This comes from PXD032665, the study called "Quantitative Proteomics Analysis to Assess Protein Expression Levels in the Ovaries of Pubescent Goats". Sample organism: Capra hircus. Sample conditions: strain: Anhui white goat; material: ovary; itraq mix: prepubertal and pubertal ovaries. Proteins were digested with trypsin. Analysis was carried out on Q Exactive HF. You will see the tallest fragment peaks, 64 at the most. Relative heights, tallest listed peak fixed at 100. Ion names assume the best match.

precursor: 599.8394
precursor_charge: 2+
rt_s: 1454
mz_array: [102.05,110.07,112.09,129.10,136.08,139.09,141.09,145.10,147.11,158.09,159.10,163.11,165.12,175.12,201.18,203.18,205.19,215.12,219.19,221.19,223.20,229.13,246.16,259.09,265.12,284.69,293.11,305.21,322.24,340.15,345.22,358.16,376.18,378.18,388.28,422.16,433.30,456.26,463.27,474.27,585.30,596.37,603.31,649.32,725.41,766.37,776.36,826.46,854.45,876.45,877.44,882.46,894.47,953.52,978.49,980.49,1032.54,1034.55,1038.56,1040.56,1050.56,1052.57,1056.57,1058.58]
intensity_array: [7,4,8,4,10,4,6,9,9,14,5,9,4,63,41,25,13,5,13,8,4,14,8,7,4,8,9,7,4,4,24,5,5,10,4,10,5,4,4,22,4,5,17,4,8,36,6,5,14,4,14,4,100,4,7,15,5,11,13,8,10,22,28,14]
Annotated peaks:
ion	m/z
y1	175.12
y6	766.37
y3	345.22
y4	474.27
y5	603.31
b4	854.45
y2-NH3	229.13
y1-NH3	158.09
int. YEE	422.16
Y immonium	136.08
b3	725.41
R-NH3 immonium	112.09
y2	246.16
E immonium	102.05
b1	433.30
int. EEV	358.16
a4	826.46
b2	596.37
b5	953.52
y5-H2O	585.30
int. EEV-H2O	340.15
y4-H2O	456.26
Top candidate: (itraq8)-KYEEVAR
Confidence: 80%
Other possibilities: K(itraq8)YEEVAR 15%
The fragments leave the site open.